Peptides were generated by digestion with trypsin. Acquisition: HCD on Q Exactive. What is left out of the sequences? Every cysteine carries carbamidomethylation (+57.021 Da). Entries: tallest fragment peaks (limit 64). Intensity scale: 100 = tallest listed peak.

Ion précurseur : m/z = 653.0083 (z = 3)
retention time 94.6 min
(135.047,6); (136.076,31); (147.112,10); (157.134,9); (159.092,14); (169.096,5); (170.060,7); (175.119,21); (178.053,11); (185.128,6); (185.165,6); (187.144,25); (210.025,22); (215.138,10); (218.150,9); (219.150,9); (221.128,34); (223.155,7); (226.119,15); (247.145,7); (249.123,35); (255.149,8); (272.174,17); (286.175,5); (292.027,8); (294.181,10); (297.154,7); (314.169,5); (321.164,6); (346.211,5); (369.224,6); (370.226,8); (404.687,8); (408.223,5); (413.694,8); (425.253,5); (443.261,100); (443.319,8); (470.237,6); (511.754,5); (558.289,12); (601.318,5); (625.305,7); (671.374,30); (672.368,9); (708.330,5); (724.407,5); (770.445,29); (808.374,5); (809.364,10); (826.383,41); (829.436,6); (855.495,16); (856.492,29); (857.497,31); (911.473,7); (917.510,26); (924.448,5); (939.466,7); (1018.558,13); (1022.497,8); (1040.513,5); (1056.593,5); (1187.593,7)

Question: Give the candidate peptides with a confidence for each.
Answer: QQRPDSNITFVIDPQAK (high)

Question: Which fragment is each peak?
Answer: 147.112 y1 | 187.144 internal IT-28 | 215.138 internal IT | 218.150 y2 | 219.150 internal FV-28 | 221.128 internal TF-28 | 226.119 internal PQ | 247.145 internal FV | 249.123 internal TF | 297.154 internal PQA | 346.211 y3 | 404.687 b7-18(2+) | 413.694 b7(2+) | 425.253 y4-18 | 443.261 y4 | 470.237 b8(2+) | 511.754 b9-18(2+) | 558.289 y5 | 625.305 b5 | 671.374 y6 | 770.445 y7 | 808.374 b7-18 | 826.383 b7 | 911.473 a8 | 917.510 y8 | 939.466 b8 | 1018.558 y9 | 1022.497 b9-18 | 1040.513 b9

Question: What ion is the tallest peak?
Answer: m/z: 443.261 | Ion: y4 | Description: the last 4 residues (PQAK), charge 1+

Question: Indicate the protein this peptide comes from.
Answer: RESC1/2 CYTH-like domain-containing protein (LtaPh_3329700, A0A640KR83, Leishmania tarentolae), residues 118 to 134.

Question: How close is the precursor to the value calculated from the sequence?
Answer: Calculated m/z: 653.0094; error: -1.7 ppm.

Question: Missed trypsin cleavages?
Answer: No, none.